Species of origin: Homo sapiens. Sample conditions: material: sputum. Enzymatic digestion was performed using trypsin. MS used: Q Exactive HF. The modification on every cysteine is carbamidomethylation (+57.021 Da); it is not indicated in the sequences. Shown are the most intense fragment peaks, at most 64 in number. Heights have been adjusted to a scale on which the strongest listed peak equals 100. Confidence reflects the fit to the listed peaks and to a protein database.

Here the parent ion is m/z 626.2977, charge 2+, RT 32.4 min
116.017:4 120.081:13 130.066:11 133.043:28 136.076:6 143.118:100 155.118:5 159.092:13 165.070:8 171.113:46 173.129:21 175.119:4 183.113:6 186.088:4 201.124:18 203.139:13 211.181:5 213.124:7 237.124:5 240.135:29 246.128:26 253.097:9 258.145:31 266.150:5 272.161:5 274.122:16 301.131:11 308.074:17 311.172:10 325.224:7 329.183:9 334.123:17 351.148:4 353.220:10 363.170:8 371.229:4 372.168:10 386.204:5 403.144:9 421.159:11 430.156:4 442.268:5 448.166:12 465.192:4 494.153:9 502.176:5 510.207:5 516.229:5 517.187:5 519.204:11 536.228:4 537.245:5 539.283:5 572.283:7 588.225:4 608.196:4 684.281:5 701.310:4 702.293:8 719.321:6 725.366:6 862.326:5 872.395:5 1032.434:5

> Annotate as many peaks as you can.
133.043 [imm C(cam)]; 143.118 [a2]; 159.092 [imm W]; 171.113 [b2]; 173.129 [internal IS-CO]; 183.113 [internal IS-H2O]; 186.088 [internal AN]; 201.124 [internal IS]; 203.139 [y2]; 240.135 [b3-H2O]; 246.128 [internal CL-CO]; 258.145 [b3]; 272.161 [internal SLA]; 274.122 [internal CL]; 301.131 [internal NW]; 308.074 [internal M(ox)C]; 334.123 [internal WM(ox)]; 353.220 [b4-H2O]; 363.170 [y3]; 371.229 [b4]; 372.168 [internal ANW]; 386.204 [internal SLAN]; 421.159 [internal M(ox)CL]; 442.268 [b5]; 448.166 [internal NWM(ox)]; 494.153 [internal WM(ox)C]; 510.207 [y4]; 519.204 [internal ANWM(ox)]; 539.283 [b6-NH3]; 608.196 [internal NWM(ox)C]; 725.366 [b7-NH3]; 872.395 [b8-NH3]; 1032.434 [b9-NH3]

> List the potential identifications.
GISLANWM(ox)CLA, probability 0.98

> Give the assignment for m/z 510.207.
The m/z 510.207 peak is y4, meaning the last 4 residues (MCLA), charge 1+.

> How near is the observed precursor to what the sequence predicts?
The calculated m/z is 626.2967, so the error is +1.7 ppm.

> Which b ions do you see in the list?
b2, b3, b4 and b5.